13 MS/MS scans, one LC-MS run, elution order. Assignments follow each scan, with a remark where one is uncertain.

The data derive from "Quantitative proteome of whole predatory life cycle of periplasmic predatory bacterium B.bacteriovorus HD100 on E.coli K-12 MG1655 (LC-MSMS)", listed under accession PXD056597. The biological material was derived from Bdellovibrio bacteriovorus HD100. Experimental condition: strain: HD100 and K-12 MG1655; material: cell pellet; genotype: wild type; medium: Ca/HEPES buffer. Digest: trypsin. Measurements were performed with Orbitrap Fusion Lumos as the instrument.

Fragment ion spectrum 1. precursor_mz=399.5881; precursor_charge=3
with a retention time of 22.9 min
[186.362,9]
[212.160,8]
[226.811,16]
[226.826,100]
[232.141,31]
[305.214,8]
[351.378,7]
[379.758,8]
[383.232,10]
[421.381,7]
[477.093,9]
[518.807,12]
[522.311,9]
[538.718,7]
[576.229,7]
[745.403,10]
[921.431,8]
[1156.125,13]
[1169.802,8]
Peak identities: -
Putative IDs: no peptide assigned

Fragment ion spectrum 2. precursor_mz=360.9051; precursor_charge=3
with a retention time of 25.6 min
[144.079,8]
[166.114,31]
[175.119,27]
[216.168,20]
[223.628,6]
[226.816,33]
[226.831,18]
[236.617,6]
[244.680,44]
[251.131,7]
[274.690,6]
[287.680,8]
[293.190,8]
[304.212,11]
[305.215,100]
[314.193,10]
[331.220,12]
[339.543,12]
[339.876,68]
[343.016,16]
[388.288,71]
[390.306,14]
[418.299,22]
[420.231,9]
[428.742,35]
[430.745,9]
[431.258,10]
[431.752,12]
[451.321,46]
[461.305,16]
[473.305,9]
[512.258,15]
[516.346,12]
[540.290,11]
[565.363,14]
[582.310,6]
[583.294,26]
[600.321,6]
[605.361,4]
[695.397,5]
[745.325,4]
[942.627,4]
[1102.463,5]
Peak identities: -
Putative IDs: unassigned

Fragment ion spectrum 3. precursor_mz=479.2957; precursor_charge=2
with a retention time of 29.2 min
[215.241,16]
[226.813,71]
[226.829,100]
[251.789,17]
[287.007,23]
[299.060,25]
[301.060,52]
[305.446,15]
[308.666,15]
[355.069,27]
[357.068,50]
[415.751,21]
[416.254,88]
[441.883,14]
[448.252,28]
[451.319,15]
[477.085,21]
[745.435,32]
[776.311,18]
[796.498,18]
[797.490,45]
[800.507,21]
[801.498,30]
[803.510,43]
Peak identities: -
Putative IDs: no confident match

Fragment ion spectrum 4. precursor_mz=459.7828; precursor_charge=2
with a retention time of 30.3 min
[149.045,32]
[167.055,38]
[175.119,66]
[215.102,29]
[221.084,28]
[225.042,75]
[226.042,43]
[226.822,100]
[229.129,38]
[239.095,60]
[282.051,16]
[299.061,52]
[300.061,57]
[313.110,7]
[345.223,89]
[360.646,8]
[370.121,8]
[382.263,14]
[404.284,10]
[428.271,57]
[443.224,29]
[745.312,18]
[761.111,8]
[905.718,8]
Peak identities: -
Putative IDs: unknown

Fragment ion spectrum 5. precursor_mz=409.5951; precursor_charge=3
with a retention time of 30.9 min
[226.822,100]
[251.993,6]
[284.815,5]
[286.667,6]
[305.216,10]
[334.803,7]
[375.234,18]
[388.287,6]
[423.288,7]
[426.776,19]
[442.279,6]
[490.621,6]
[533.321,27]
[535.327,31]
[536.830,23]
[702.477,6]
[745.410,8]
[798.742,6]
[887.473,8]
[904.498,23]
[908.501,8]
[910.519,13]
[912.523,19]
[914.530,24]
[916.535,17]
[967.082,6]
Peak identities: -
Putative IDs: unassigned

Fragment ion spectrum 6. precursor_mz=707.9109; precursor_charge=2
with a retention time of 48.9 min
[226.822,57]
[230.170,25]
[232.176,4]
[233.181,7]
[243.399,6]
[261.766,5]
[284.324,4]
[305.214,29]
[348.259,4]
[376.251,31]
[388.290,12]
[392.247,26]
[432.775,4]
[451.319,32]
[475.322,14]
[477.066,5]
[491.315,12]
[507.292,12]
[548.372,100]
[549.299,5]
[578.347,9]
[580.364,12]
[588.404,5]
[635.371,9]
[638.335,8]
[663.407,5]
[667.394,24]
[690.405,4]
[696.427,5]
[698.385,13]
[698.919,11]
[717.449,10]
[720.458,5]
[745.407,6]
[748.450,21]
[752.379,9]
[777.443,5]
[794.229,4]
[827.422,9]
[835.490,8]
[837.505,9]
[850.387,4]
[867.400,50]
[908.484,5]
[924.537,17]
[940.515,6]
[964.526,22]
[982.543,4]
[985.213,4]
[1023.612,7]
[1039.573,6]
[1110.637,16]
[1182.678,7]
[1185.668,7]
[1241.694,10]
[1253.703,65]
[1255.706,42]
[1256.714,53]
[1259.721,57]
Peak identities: 451.319 y(1); 698.385 y(3); 827.422 y(4); 940.515 y(5); 1039.573 y(6); 376.251 b(1); 475.322 b(2); 588.404 b(3); 717.449 b(4); 964.526 b(6); 348.259 a(1); 698.919 parent-H2O^2; 305.214 cleaved tag
Putative IDs:
  [TMTpro]-AVIESC[Carbamidomethyl]K[TMTpro] 0.55
  other 0.45
Likely co-fragmented peptide: [TMTpro]-SVSGLSEK[TMTpro], 2+, precursor 707.92. Ions: 491.315 b(2); 578.347 b(3); 580.364 y(2); 635.371 b(4); 667.394 y(3); 748.450 b(5); 835.490 b(6); 837.505 y(5); 924.537 y(6)

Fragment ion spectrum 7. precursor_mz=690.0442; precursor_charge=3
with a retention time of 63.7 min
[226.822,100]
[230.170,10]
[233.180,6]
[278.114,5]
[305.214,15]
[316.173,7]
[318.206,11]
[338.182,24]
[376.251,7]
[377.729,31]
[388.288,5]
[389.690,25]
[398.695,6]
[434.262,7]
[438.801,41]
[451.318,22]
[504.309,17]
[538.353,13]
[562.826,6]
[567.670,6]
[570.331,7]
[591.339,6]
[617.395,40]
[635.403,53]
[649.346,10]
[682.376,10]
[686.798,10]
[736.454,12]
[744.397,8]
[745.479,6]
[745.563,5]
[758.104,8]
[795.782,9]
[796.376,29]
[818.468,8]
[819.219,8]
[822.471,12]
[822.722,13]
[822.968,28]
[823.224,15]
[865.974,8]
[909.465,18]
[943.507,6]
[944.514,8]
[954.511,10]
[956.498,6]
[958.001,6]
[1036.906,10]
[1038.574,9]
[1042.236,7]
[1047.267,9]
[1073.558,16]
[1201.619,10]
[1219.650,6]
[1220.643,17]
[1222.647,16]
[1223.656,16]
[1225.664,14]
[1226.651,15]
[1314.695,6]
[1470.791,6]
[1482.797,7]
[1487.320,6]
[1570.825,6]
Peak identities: -
Putative IDs: unassigned

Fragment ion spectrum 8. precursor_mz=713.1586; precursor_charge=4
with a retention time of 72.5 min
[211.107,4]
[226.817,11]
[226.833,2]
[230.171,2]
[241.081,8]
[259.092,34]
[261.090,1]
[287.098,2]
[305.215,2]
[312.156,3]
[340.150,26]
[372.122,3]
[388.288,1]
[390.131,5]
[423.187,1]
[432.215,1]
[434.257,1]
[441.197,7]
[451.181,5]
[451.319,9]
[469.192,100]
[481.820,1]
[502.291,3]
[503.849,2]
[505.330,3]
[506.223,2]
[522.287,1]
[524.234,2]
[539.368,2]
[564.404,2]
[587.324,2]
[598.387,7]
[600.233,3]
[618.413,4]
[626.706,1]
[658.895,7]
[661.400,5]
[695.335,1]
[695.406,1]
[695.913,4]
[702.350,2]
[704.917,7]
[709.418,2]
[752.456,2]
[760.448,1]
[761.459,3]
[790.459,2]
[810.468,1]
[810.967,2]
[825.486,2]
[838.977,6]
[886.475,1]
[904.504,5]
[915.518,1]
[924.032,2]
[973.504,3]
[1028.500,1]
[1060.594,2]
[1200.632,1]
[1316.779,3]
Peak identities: 587.324 y(5); 702.350 y(6); 886.475 y(8); 973.504 y(9); 1200.632 y(11); 503.849 b(4)^2; 539.368 b(5)^2; 661.400 b(7)^2; 704.917 b(8)^2; 761.459 b(9)^2; 825.486 b(10)^2; 695.913 b(8)-H2O^2; 752.456 b(9)-H2O^2; 305.215 cleaved tag
Putative IDs:
  [TMTpro]-GK[TMTpro]IVAEDSIQNLSALDQGQVR 0.90
Molecular formula: C110[13C]14H211N31[15N]4O40; Cleavages seen: 10 of 20; From protein: ATP-binding protein of ABC transporter (gldA, Q6MP43); Position in protein: 207-227; Residues whose order the peaks leave open: G1-V4, E6-D7, N11-L12, A14-L15, Q17-R21

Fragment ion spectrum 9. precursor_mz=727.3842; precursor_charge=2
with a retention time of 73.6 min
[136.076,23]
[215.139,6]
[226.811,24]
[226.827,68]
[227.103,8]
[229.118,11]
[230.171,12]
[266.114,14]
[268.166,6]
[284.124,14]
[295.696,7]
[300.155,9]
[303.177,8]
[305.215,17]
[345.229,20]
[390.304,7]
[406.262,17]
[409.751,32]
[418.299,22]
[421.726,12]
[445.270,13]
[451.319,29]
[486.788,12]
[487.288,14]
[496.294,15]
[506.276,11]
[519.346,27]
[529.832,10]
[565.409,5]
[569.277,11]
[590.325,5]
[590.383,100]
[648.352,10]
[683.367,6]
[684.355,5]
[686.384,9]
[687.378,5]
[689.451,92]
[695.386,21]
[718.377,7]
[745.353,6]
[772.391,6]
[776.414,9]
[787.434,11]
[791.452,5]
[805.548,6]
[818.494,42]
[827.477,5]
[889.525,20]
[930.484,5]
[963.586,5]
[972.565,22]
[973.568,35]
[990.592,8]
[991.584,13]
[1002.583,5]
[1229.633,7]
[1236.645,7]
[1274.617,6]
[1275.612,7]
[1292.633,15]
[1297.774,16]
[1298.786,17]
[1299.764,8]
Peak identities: -
Putative IDs: no reliable match

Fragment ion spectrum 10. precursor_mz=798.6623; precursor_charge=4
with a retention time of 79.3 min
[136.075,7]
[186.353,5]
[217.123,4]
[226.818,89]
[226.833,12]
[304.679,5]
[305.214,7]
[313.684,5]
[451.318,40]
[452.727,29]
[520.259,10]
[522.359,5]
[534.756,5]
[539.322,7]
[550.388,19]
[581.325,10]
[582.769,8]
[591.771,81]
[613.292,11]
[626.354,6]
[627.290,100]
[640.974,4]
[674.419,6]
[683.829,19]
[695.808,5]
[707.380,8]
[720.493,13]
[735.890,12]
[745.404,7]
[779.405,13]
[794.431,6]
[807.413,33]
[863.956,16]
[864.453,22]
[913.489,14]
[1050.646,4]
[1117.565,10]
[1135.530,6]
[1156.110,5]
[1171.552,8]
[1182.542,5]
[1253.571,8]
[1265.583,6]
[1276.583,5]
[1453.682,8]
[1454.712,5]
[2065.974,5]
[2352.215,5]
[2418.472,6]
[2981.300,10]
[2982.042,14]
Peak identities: -
Putative IDs: no reliable match

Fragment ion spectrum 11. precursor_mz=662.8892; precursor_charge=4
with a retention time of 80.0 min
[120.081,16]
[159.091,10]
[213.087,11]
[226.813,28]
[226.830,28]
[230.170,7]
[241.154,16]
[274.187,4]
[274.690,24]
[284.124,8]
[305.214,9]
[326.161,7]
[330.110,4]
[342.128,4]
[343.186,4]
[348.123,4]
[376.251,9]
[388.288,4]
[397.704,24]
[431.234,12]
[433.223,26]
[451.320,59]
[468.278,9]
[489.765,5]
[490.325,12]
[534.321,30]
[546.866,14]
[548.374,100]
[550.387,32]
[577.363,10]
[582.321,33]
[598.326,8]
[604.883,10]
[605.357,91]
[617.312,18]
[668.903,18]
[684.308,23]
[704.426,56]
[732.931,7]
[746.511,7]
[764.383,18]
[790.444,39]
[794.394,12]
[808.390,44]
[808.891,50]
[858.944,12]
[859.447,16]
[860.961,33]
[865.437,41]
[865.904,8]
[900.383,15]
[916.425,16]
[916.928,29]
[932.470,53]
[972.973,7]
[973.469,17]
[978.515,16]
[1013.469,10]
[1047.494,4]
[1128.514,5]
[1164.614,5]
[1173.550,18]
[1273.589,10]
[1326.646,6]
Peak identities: 451.320 y(1); 550.387 y(2); 490.325 b(3)^2; 546.866 b(4)^2; 668.903 b(6)^2; 732.931 b(7)^2; 790.444 b(8)^2; 120.081 imm. F; 305.214 cleaved tag
Putative IDs:
  [TMTpro]-IEK[TMTpro]IDEQDFTSALVK[TMTpro] 0.90
Molecular formula: C101[13C]21H201N21[15N]6O36; Cleavages seen: 7 of 14; From protein: ABC-type transport system involved in gliding motility (gldG, Q6MP41); Position in protein: 191-205; Residues whose order the peaks leave open: I1-K3, D5-E6, F9-L13

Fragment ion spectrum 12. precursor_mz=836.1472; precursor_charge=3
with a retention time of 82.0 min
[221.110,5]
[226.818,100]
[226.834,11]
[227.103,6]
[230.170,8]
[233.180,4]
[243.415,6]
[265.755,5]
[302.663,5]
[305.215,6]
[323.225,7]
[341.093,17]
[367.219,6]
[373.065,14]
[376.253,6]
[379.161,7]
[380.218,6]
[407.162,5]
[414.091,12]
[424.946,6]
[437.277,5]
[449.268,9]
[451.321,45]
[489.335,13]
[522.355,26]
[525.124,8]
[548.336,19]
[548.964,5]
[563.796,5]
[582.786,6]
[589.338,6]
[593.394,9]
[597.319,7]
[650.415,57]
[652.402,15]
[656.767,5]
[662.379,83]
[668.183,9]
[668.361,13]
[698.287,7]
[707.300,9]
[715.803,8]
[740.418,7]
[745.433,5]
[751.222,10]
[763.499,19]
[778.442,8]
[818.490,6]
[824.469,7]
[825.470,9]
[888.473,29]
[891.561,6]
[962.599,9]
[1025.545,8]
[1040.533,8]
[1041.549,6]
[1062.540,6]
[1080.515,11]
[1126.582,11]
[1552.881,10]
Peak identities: -
Putative IDs: no confident match

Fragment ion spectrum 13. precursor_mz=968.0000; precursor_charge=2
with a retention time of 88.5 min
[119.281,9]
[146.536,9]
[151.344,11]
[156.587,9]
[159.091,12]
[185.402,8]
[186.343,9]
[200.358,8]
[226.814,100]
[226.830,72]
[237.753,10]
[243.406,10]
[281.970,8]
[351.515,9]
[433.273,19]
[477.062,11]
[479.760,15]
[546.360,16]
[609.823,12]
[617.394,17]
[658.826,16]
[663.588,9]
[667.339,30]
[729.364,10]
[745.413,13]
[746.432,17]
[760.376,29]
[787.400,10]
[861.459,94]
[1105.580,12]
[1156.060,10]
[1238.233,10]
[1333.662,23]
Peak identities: -
Putative IDs: none found